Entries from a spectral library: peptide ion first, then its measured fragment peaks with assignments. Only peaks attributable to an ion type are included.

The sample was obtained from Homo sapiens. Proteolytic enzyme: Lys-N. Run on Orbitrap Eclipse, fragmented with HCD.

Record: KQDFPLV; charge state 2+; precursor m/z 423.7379
729.390 = 154 <b6>
701.395 = 101 <a6>
616.306 = 80 <b5>
519.254 = 999 <b4>
502.226 = 112 <b4-NH3>
501.242 = 58 <b4-H2O>
391.160 = 64 <internal QDF>
372.186 = 76 <b3>
360.157 = 25 <internal DFP>
328.224 = 22 <y3>
257.161 = 28 <b2>
240.133 = 32 <b2-NH3>
231.171 = 46 <y2>
120.080 = 137 <imm F>
Match confidence: confident

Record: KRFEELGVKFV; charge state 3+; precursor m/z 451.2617
959.524 = 376 <b8>
941.517 = 49 <b8-H2O>
931.526 = 346 <a8>
860.460 = 206 <b7>
843.442 = 82 <b7-NH3>
803.438 = 79 <b6>
690.352 = 416 <b5>
673.326 = 308 <b5-NH3>
618.342 = 108 <b10²⁺ M+1>
617.846 = 83 <b10²⁺>
561.312 = 139 <b4>
549.336 = 248 <y5>
533.320 = 71 <a4>
445.591 = 63 <prec-NH3³⁺>
432.259 = 243 <internal GVKF>
430.736 = 56 <b7²⁺>
415.246 = 52 <b3-NH3>
402.223 = 60 <b6²⁺>
393.250 = 219 <y3>
345.680 = 107 <b5²⁺>
337.167 = 170 <b5-NH3²⁺>
272.647 = 105 <b4-NH3²⁺>
268.175 = 67 <b2-NH3>
265.153 = 198 <y2>
228.170 = 77 <internal VK>
120.080 = 999 <imm F>
Match confidence: confident